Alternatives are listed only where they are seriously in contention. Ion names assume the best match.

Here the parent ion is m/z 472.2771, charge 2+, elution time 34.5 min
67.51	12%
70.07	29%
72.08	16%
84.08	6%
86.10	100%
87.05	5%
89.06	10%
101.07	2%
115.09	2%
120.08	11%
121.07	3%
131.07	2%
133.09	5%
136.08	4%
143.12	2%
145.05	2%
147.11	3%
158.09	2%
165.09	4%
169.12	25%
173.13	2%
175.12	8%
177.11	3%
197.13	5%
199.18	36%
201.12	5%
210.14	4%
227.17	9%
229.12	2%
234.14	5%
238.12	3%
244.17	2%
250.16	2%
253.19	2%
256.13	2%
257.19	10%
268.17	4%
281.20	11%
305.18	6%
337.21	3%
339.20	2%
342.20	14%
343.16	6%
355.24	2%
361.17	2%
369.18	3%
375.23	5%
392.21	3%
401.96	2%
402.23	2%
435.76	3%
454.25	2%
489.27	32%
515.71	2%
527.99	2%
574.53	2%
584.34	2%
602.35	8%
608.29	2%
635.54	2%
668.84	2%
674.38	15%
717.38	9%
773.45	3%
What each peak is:
- y2, 234.14
- y3, 305.18
- y4, 392.21
- y5, 489.27
- y6, 602.35
- y7, 717.38
- b2, 227.17
- b3, 342.20
- y6-H2O, 584.34
- a2, 199.18
- LD-CO internal, 201.12
- LD internal, 229.12
- PSA-H2O internal, 238.12
- PSA internal, 256.13
- PSAS internal, 343.16
- immonium P, 70.07
- immonium K-NH3, 84.08
- immonium L/I, 86.10
Sequence: LLDIPSASK (99%)
Explained intensity: 56%; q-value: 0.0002; Protein match: Gamma-tubulin complex component (LOC112288988, A0A2K1JW52); Protein positions: 579-587; Observed mass: 942.540 Da; Stretches of unproven order: S8-K9

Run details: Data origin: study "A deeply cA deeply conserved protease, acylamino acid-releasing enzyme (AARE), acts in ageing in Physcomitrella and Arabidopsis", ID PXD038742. Recorded for this sample: organism: Physcomitrella patens. The digesting enzyme was trypsin. The experiment used Q Exactive as its mass spectrometer.